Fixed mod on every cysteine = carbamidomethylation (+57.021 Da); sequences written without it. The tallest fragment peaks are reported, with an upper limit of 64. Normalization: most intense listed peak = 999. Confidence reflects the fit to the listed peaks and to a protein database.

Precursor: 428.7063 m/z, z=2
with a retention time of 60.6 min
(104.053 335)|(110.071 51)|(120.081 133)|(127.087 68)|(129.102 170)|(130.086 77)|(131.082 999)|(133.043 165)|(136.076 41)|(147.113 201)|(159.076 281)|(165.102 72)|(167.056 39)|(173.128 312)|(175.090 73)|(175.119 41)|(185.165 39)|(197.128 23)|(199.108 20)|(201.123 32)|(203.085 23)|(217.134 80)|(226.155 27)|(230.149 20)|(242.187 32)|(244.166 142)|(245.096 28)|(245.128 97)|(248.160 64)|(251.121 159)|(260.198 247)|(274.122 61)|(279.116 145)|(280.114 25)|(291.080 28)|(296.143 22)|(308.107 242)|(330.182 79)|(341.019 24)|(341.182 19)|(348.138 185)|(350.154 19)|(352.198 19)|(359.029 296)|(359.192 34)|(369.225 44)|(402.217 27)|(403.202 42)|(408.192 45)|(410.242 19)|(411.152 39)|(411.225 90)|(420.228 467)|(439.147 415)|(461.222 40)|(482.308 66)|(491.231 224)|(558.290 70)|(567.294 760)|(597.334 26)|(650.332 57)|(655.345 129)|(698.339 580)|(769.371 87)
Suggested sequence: SAMFCLK
Match confidence: 99%
Not ruled out: nothing close
Mods: only the fixed ones
Monoisotopic mass: 855.3983 Da
Mass error: -0.3 ppm
Protein match: Sperm-associated antigen 6 (g.19714, A0A1B6F7E2)
Residues whose order the peaks leave open: none
Assignments: imm(M) = 104.05, imm(F) = 120.08, y1-18 = 129.10, y1-17 = 130.09, a2 = 131.08, imm(C(cam)) = 133.04, y1 = 147.11, b2 = 159.08, internal-AM-28 = 175.09, internal-AM = 203.09, y2-18 = 242.19, internal-MF-28 = 251.12, y2 = 260.20, internal-CL = 274.12, internal-MF = 279.12, internal-FC = 308.11, internal-AMF = 350.15, y3-18 = 402.22, y3-17 = 403.20, y3 = 420.23, internal-MFC = 439.15, y4 = 567.29, y5 = 698.34, y6 = 769.37

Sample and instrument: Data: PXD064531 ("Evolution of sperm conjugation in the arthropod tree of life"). Experimental condition: organism: Cuerna striata; material: spermatostyles (pooled from several males); extract: SDS-PAGE gel slice, in-gel tryptic digest; fraction: gel slice 3. Proteolysis: trypsin. The mass spectrometer used for acquisition was Orbitrap Fusion Lumos.